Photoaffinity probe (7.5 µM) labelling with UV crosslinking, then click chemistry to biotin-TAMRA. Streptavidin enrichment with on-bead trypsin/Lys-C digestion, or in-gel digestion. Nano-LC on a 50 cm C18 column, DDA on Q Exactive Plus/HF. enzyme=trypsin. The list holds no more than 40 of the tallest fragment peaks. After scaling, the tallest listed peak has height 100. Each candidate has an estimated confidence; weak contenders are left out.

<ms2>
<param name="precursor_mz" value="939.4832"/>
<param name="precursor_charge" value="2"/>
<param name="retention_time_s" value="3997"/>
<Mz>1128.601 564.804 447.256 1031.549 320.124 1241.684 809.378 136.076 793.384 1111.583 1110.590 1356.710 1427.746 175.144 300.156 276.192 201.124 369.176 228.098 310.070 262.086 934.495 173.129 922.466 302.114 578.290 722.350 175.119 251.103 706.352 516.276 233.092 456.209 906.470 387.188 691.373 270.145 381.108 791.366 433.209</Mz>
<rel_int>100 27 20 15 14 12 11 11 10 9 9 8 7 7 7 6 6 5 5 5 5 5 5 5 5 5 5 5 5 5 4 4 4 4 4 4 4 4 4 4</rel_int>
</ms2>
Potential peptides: {"YSSIADLPPGSVLGTSSAR": 0.99}
Modifications: none; Elemental formula: C81H132N22O29; Monoisotopic mass: 1876.9531 Da; Explained intensity: 70%; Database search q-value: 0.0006; Protein's organism: Salpingoeca rosetta; Observed mass: 1876.952 Da; Order taken from the database: Y1-S2, S3-I4, G10-V12, G14-A18
Peaks accounted for: 175.119: y1 +R; 578.290: y6; 691.373: y7 +L; 934.495: y10 +GSV; 1031.549: y11 +P; 516.276: y11 2+; 1128.601: y12 +P; 564.804: y12 2+; 1241.684: y13 +L; 1356.710: y14 +D; 1427.746: y15 +A; 251.103: b2 +YS; 1110.590: y12-H2O; 1111.583: y12-NH3; 233.092: b2-H2O; 320.124: b3-H2O; 433.209: b4-H2O; 173.129: int(SI-CO); 201.124: int(SI); 300.156: int(IAD); 387.188: int(SIAD); 136.076: Y immonium